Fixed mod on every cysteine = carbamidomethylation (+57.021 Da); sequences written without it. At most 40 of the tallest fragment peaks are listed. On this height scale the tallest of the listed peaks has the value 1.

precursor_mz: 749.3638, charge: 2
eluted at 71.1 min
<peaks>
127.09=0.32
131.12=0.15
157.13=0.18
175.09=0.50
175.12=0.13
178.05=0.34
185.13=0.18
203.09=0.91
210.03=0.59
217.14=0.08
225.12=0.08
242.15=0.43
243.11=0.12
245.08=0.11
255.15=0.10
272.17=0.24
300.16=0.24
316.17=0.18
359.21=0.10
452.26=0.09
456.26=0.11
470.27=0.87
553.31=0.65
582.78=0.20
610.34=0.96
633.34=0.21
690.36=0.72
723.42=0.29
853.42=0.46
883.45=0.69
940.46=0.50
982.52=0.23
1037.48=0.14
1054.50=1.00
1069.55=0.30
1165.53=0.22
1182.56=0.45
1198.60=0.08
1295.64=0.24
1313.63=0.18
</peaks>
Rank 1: AMLQNSYGYPTPR [99%]
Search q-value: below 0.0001
Measured neutral mass: 1496.713 Da
Fragment matches:
- y9, 1054.50
- b2, 203.09
- y4, 470.27
- y6, 690.36
- a2, 175.09
- y8, 940.46
- y7, 853.42
- y10, 1182.56
- int. LQ, 242.15
- y11, 1295.64
- y2, 272.17
- y10-NH3, 1165.53
- y5, 633.34
- y10-H2O++, 582.78
- b3, 316.17
- y9-NH3, 1037.48
- y1, 175.12
- int. QN, 243.11
- y2-NH3, 255.15
- y4-H2O, 452.26
Probable co-eluting peptide: LADESVCIGPPPSR (2+), giving b2 185.13, b3 300.16, y3 359.21, y4 456.26, y5 553.31, y6 610.34, y7 723.42, y8 883.45, y9 982.52, y10 1069.55, y11 1198.60, y12 1313.63

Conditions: Peptides were generated by digestion with trypsin. The peptides were measured on Q Exactive.